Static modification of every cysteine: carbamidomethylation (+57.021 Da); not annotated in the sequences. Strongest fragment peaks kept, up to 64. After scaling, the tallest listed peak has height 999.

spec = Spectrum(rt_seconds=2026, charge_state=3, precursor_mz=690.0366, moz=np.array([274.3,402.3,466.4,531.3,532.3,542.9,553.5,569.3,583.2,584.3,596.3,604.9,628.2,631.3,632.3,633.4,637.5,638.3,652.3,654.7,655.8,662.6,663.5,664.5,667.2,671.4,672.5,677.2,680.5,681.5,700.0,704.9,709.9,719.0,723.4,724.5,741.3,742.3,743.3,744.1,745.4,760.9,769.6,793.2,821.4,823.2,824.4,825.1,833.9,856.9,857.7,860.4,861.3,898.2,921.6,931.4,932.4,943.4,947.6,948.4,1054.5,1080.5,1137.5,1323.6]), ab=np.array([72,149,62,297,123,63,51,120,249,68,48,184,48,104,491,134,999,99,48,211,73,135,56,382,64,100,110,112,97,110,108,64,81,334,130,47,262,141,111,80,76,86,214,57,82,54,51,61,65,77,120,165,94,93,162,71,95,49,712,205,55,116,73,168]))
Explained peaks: 274.3: y2 | 402.3: y3 | 531.3: y4 | 632.3: y5 | 745.4: y6 | 860.4: y7 | 931.4: y8 | 664.5: y12 2+ | 700.0: y13 2+ | 793.2: y15 2+ | 821.4: y16 2+ | 856.9: y17 2+ | 921.6: y18 2+ | 583.2: b6 | 741.3: b8 | 1137.5: b12 | 569.3: b12 2+ | 604.9: b13 2+ | 1323.6: b14 | 662.6: b14 2+ | 719.0: b15 2+ | 769.6: b16 2+ | 833.9: b17 2+ | 898.2: b18 2+ | 947.6: b19 2+ | 652.3: b7-H2O | 723.4: b8-H2O | 709.9: b15-H2O 2+ | 825.1: b17-H2O 2+ | 532.3: y4 isotope | 584.3: b6 isotope | 633.4: y5 isotope | 724.5: b8-H2O isotope | 742.3: b8 isotope | 861.3: y7 isotope
Best hit: IIEAGVSAPEGLADITEQVR
Match confidence: 99%
Monoisotopic mass: 2067.0848 Da; Share of listed intensity explained: 62%; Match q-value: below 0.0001; Observed mass: 2067.088 Da

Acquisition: Species sampled: Eubacterium limosum. Proteome of Eubacterium limosum grown on gamma-butyrobetaine to identify enzymes for its demethylation. Four biological replicate cultures were analyzed; comparison to lactate-grown cells comes from earlier datasets. The sample: strain: ATCC 8486; genome: CP019962.1; material: cells; treatment: gamma-butyrobetaine as growth substrate; dose: 50 mM; medium: defined anaerobic low salt medium. Proteins were proteolysed with trypsin. Spectrometer: Orbitrap Fusion. Expect fragment mass errors of up to 0.5 m/z.